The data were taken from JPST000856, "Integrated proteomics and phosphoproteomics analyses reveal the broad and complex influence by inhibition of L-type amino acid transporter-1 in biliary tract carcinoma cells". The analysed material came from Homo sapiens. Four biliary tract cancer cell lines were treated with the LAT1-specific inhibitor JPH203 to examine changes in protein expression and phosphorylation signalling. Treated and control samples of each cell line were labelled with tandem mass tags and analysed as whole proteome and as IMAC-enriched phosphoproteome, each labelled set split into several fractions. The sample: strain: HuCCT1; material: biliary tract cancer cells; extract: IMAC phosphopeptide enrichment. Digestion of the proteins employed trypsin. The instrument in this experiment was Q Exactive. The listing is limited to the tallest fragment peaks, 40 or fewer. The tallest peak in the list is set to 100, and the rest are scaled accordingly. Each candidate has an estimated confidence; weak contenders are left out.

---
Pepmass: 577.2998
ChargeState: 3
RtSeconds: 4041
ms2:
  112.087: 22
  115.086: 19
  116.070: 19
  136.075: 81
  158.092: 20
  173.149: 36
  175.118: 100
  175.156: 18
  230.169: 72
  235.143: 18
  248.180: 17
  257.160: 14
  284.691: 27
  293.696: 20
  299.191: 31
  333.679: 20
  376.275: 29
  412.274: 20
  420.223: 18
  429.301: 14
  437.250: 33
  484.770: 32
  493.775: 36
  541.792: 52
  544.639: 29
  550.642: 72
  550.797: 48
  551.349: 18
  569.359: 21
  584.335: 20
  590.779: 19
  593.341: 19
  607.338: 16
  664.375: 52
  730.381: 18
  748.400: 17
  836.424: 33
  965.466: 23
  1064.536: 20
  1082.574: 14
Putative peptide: (+229.16)-S(+79.97)LRVEGDNIYVR
How sure: 99%
Modified residues: a TMT 6/10/11-plex tag on the N-terminus and phosphorylation on S1
Elemental formula: C69[13C]4H122N20[15N]O25P
Monoisotopic mass: 1728.8763 Da
Mass error: +0.7 ppm
Cleavages seen: 7 of 11
Species: Homo sapiens
Measured neutral mass: 1728.878 Da
Peptide ends: one end was not made by the enzyme
Marked peaks:
y1: 175.118
y3: 437.250
y5: 664.375
y7: 836.424
y8: 965.466
y9: 1064.536
b3++: 333.679
b8++: 590.779
y1-NH3: 158.092
y2-NH3: 257.160
y3-NH3: 420.223
b2-H3PO4: 412.274
b3-H3PO4++: 284.691
b4-NH3: 748.400
b7-H3PO4++: 484.770
b8-H3PO4: 1082.574
b8-H3PO4++: 541.792
precursor-H3PO4+++: 544.639
immonium R-NH3: 112.087
immonium Y: 136.075
whole tag: 230.169